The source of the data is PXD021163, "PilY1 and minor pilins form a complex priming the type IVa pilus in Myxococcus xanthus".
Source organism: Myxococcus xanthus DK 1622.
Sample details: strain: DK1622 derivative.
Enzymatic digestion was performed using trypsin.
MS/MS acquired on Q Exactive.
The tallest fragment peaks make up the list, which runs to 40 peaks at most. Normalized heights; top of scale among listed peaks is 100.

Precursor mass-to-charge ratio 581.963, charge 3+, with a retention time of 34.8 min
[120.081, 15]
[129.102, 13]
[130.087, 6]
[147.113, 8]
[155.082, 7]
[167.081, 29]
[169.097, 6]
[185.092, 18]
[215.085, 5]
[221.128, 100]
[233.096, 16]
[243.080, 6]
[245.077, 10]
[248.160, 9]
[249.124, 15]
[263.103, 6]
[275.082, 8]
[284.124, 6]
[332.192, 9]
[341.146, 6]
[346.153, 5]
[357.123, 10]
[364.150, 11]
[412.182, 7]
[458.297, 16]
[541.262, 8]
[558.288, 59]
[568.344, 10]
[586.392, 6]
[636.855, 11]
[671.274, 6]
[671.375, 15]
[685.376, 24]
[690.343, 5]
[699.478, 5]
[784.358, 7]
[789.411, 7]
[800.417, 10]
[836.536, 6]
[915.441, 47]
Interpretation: EMNPGESYHIKPLTK (0.99)
Modified residues: none | Cleavages seen: 8 of 14 | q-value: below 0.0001 | Protein's organism: Myxococcus xanthus | Measured neutral mass: 1742.867 Da | Order taken from the database: E1-N3, G5-Y8, P12-L13
Annotated peaks:
- 129.102: y1-H2O
- 130.087: y1-NH3
- 147.113: y1
- 233.096: a2
- 243.080: b2-H2O
- 248.160: y2
- 284.124: internal PGE
- 357.123: b3-H2O
- 458.297: y4
- 586.392: y5
- 636.855: y11²⁺
- 671.274: internal PGESYH
- 685.376: y12²⁺
- 699.478: y6
- 836.536: y7
Probable second peptide in the scan: TFDELPENAK, charge 2, m/z 582.28; its peaks: b2 249.124, y3 332.192, b3 364.150, y5 558.288, y6 671.375, y7 800.417, y8 915.441